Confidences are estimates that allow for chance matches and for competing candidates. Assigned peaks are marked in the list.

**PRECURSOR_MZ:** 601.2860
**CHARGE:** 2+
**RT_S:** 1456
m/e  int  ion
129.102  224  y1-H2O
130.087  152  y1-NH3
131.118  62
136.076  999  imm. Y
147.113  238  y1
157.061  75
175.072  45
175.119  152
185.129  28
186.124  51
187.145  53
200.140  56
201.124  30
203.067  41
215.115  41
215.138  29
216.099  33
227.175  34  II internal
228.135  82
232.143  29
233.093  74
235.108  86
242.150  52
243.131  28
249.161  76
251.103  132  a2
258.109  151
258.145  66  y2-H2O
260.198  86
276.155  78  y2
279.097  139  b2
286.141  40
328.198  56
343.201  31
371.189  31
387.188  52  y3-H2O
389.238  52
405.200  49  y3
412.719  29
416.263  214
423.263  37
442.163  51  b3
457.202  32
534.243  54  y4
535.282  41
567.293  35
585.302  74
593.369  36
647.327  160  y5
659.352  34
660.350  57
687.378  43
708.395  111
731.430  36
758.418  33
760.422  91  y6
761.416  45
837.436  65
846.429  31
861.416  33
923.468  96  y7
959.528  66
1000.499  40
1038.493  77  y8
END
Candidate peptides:
  YDYIIEEEK (confident, 99%)
Modified residues: none
Molecular formula: C55H80N10O20
Explained intensity: 50%
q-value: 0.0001
Order not fixed by the main ion series: none

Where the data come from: The sample: organism: Plasmodium falciparum; strain: NF54; extract: streptavidin pull-down of biotinylated proteins; method: nanoLC-MS/MS Orbitrap Exploris 480 DDA positive mode. Digested with trypsin. The peptide ions were fragmented by HCD.